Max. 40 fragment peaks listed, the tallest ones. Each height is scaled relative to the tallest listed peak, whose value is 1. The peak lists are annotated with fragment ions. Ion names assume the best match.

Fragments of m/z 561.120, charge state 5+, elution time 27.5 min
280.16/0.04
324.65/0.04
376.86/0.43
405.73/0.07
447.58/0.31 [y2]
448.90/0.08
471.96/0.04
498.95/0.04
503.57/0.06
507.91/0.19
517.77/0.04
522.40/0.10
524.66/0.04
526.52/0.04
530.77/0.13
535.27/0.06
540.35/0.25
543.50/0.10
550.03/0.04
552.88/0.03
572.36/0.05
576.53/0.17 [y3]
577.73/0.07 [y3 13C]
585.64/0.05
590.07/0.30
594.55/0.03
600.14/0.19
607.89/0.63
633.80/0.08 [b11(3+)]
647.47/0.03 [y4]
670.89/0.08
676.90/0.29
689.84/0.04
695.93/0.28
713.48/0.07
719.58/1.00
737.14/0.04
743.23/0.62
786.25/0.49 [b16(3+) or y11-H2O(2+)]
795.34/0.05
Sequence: [TMT6plex]-EEAPK[TMT6plex]AEPEK[TMT6plex]TEGAAEAK[TMT6plex], 0.85
Modified residues: a TMT 6/10/11-plex tag on the N-terminus, a TMT 6/10/11-plex tag on K5, a TMT 6/10/11-plex tag on K10 and a TMT 6/10/11-plex tag on K18
Molecular formula: C111[13C]16H209N25[15N]4O40
Order taken from the database: E1-T11, E12-A14, A17-K18

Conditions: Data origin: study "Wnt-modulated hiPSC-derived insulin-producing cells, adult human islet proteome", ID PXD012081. The sample originates from Homo sapiens. The sample: run type: fraction series; material: hiPSC-derived pancreatic endocrine cells and adult pancreatic islets (mixed in TMT pool); extract: basic pH reversed-phase peptide fraction. Proteins were subjected to digestion with trypsin. Precursors were fragmented using CID; instrument: Orbitrap Fusion. Low-resolution MS/MS; allow 0.5 m/z on fragment masses.